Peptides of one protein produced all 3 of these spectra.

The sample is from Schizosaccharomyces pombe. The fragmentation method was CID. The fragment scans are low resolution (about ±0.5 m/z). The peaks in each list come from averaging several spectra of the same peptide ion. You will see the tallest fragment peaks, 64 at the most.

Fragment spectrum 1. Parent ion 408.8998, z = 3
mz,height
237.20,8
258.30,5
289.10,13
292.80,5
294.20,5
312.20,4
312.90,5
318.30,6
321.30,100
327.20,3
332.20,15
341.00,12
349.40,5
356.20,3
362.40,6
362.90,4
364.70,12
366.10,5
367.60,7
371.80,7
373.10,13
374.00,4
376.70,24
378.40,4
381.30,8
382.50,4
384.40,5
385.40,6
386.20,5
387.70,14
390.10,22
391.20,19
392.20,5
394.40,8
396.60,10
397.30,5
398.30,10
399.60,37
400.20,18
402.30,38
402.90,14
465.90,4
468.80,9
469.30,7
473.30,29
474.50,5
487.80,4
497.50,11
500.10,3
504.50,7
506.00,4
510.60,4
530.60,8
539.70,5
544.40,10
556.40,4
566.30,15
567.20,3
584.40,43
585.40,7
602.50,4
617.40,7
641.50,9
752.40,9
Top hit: HVFLSPAALNR [0.99]
Annotation:
y2: 289.10
y3: 402.30
y4: 473.30
y6: 641.50
y6^2+: 321.30
y7^2+: 364.70
b4: 497.50
b5: 584.40
b7: 752.40
b7^2+: 376.70
b9^2+: 468.80
b6-H2O^2+: 332.20
y5 or y10^2+: 544.40
b5 isotope: 585.40

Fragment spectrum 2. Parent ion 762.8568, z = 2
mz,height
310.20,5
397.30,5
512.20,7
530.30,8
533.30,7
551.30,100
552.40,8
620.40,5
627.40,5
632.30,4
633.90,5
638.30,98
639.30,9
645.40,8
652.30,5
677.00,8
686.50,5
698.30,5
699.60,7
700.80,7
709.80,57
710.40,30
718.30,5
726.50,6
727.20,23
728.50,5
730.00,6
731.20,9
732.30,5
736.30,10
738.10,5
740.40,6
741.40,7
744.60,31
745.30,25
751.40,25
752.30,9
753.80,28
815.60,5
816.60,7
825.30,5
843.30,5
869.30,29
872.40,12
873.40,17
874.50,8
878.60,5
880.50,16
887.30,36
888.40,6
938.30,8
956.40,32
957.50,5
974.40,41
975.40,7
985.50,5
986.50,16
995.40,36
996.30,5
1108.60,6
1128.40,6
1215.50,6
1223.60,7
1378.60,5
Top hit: ATEDLDELSPGSYK [0.99]
Annotation:
y2: 310.20
y3: 397.30
y5: 551.30
y6: 638.30
y7: 751.40
y8: 880.50
y9: 995.40
y10: 1108.60
y11: 1223.60
y12^2+: 677.00
y13^2+: 727.20
b5: 530.30
b6: 645.40
b8: 887.30
b9: 974.40
b11: 1128.40
b12: 1215.50
b13: 1378.60
y5-H2O: 533.30
y6-H2O: 620.40
b5-H2O: 512.20
b6-H2O: 627.40
b8-H2O: 869.30
b9-H2O: 956.40
precursor-H2O^2+: 753.80
y5 isotope: 552.40
y6 isotope: 639.30
y7 isotope: 752.30
b8 isotope: 888.40
b9-H2O isotope: 957.50
b9 isotope: 975.40
y9 isotope: 996.30

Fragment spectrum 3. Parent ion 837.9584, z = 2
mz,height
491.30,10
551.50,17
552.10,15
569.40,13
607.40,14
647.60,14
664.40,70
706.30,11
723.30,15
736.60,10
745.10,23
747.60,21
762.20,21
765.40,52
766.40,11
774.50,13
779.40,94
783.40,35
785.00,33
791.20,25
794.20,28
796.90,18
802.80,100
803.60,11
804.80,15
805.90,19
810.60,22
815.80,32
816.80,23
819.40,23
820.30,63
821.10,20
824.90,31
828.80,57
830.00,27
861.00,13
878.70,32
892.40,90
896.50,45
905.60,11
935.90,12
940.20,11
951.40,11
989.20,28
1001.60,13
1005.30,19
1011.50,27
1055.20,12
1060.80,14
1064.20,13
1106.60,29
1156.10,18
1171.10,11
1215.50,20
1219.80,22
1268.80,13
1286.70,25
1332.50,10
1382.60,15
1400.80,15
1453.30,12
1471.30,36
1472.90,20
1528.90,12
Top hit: AVATLLTLLDGM(ox)ANAGK [0.99]
Annotation:
y6: 607.40
y7: 664.40
y8: 779.40
y9: 892.40
y10: 1005.30
y11: 1106.60
y12: 1219.80
y13: 1332.50
y16^2+: 802.80
b6: 569.40
b8: 783.40
b9: 896.50
b10: 1011.50
b12: 1215.50
b13: 1286.70
b14: 1400.80
b16: 1528.90
y8-NH3: 762.20
b8-H2O: 765.40
b13-H2O: 1268.80
b14-H2O: 1382.60
precursor-H2O^2+: 828.80
b8-H2O isotope: 766.40

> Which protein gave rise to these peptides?
ATPase family gene 2 protein (afg2, O60058).

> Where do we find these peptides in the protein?
HVFLSPAALNR (23-33), ATEDLDELSPGSYK (191-204), AVATLLTLLDGMANAGK (399-415).

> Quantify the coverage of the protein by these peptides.
Sequence coverage is 5% (42 of 809 residues).